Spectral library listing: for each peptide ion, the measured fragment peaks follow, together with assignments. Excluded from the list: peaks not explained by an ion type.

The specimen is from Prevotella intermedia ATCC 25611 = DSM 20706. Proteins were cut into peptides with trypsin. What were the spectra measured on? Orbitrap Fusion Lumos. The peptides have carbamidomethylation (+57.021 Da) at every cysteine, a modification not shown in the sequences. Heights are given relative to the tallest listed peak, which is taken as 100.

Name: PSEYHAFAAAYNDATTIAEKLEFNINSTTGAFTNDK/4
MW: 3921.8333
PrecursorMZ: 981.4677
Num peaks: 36
120.0807 33 F immonium
129.1021 37 y1-H2O
136.0757 74 Y immonium
147.1131 16 y1
230.0780 19 int(ND)
243.1342 20 int(LE)
262.1196 19 int(FN)
278.1126 18 int(YN)
371.2311 19 int(EKL)
376.1842 18 y3
393.1402 23 int(YND)
416.6865 23 b7²⁺
452.2032 21 b8²⁺
477.2315 43 y4
487.7192 24 b9²⁺
488.2233 28 b9²⁺+i
523.2421 35 b10²⁺
624.2982 52 y5
685.2958 25 b6
695.3400 23 y6
719.3088 56 b13²⁺
752.3589 83 y7
796.8421 23 b15-NH3²⁺
832.3582 20 b7
846.8678 24 b16-H2O²⁺
853.4069 56 y8
903.4014 35 b8
954.4558 48 y9
974.4370 66 b9
1041.4851 48 y10
1045.4755 100 b10
1138.5087 26 y11-NH3
1155.5280 85 y11
1197.5786 28 b22²⁺
1268.6202 24 y12
1328.1224 45 b24²⁺
Confidence in the match: 0.99